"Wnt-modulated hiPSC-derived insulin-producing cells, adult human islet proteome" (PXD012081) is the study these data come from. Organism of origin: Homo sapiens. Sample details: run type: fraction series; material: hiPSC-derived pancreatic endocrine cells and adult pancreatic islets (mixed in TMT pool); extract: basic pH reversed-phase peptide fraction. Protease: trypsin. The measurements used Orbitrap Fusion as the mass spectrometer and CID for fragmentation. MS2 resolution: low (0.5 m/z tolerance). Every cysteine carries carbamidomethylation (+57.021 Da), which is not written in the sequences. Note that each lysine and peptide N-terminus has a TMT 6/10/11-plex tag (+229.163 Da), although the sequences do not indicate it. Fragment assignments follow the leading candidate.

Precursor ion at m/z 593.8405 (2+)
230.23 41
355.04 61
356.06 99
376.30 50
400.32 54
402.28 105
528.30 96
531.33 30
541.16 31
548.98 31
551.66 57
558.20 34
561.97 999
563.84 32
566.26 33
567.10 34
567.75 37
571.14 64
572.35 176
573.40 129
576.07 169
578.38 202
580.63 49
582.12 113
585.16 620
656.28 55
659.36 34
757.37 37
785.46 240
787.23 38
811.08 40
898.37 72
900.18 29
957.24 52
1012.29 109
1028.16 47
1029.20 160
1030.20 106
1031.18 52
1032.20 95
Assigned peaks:
400.32  b2
402.28  y3
528.30  b3
531.33  y4
585.16  parent-H2O^2
656.28  b4
659.36  y5
757.37  a5
785.46  b5
787.23  y6
898.37  b6
1012.29  b7
Likeliest peptide: GLQQELNR (99%)
PTMs: only the fixed ones | Calculated mass: 1185.6669 Da | Share of listed intensity explained: 33% | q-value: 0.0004 | Organism: Homo sapiens | Measured neutral mass: 1185.666 Da | Order not shown by the fragments: G1-L2